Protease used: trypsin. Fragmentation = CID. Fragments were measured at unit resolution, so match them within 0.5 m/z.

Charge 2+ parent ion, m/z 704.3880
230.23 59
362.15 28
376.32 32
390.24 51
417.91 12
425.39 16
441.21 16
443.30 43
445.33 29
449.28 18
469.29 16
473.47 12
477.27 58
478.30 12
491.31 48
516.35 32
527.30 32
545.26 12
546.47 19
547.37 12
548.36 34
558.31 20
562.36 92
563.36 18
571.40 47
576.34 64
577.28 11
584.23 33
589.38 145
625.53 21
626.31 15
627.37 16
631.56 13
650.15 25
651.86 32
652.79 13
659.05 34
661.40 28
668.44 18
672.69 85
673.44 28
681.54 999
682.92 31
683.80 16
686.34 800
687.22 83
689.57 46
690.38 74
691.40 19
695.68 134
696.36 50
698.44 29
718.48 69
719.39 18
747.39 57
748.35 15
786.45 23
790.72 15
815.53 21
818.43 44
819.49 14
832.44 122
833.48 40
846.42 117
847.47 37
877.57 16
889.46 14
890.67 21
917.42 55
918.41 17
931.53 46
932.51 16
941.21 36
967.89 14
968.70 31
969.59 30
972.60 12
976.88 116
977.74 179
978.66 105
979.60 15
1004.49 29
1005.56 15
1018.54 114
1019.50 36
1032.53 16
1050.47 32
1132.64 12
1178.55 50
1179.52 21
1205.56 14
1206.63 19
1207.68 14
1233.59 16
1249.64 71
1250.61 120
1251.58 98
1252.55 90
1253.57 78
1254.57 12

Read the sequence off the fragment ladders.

Precursor m/z 704.3880, charge 2+, neutral mass 1406.761 Da.

The y series is read from the C-terminus and starts from water plus a proton (19.018):
y1 376.32: +357.30 = K(+229.16)
y2 491.31: +114.99 = maybe D
y3 562.36: +71.05 = A
y4 661.40: +99.04 = V
y5 718.48: +57.08 = G
y6 832.44: +113.96 = N
y7 931.53: +99.09 = V
y8 1018.54: +87.01 = S
MH+ - last y ion: 389.23 = C(+57.02) with the terminal +229.16

Reading from the N-terminal end, the b series starts at a proton (1.007):
b1 390.24: +389.23 = C(+57.02) with the terminal +229.16
b2 477.27: +87.03 = S
b3 576.34: +99.07 = V
b4 690.38: +114.04 = N
b5 747.39: +57.01 = G
b6 846.42: +99.03 = V
b7 917.42: +71.00 = A
MH+ less water exceeds the last b ion by 472.34, corresponding to a gap consistent with D + K(+229.16)

Together the steps give (tmt)-C(cam)SVNGVA{114.99}K(tmt), with each open stretch written as its mass.

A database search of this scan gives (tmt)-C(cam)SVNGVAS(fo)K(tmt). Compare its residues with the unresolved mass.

114.99 Da is S(fo), whose residues add up to 115.027.
Its calculated mass is 1406.759 Da, and the precursor gives 1406.761.

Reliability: 90%
Fragment assignments:
376.32	y1
491.31	y2
562.36	y3
661.40	y4
718.48	y5
832.44	y6
931.53	y7
1018.54	y8
390.24	b1
477.27	b2
576.34	b3
690.38	b4
747.39	b5
846.42	b6
917.42	b7
815.53	y6-NH3
558.31	b3-H2O
673.44	b4-NH3
362.15	a1
548.36	a3
818.43	a6
1004.49	a8
695.68	parent-H2O++
478.30	b2 iso1
563.36	y3 iso1
577.28	b3 iso1
691.40	b4 iso1
719.39	y5 iso1
748.35	b5 iso1
833.48	y6 iso1
847.47	b6 iso1
918.41	b7 iso1
932.51	y7 iso1
1019.50	y8 iso1